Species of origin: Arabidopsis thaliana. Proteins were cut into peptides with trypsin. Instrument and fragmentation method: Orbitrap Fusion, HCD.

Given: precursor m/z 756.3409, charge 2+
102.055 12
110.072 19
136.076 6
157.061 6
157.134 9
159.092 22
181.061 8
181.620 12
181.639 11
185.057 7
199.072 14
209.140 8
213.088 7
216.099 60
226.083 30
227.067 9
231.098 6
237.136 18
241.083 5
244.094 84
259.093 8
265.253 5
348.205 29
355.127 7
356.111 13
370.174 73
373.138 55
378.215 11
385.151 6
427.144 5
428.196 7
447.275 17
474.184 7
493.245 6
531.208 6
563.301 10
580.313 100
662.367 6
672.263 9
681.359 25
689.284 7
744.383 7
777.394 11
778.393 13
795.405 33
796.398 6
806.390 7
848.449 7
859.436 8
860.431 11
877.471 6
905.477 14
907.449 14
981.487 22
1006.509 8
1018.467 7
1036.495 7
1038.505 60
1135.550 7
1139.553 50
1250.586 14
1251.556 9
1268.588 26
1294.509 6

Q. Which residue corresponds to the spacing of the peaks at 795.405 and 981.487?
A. A residue mass of 186.079, that of tryptophan (W), matches the observed gap of 186.082.

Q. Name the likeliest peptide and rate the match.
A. NEETGWNTPIHVD
Probability: 99%

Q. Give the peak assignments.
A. 102.055 (E immonium), 110.072 (H immonium), 159.092 (W immonium), 209.140 (HV-CO internal), 213.088 (ET-H2O internal), 216.099 (a2), 226.083 (b2-H2O), 227.067 (b2-NH3), 231.098 (ET internal), 237.136 (HV internal), 241.083 (EE-H2O internal), 244.094 (b2), 259.093 (EE internal), 348.205 (PIH internal), 355.127 (b3-H2O), 356.111 (b3-NH3), 370.174 (y3), 373.138 (b3), 447.275 (PIHV internal), 474.184 (b4), 531.208 (b5), 580.313 (y5), 681.359 (y6), 777.394 (y7-H2O), 795.405 (y7), 981.487 (y8), 1038.505 (y9), 1139.553 (y10), 1250.586 (y11-H2O), 1268.588 (y11)

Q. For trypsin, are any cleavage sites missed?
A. None were missed.

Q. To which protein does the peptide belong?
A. Glutamate decarboxylase 2 (GAD2, Q42472), residues 231 to 243 (shared; other genes: 1).

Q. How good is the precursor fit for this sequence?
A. The theoretical value, m/z 756.3417, yields a relative error of -1.1 ppm.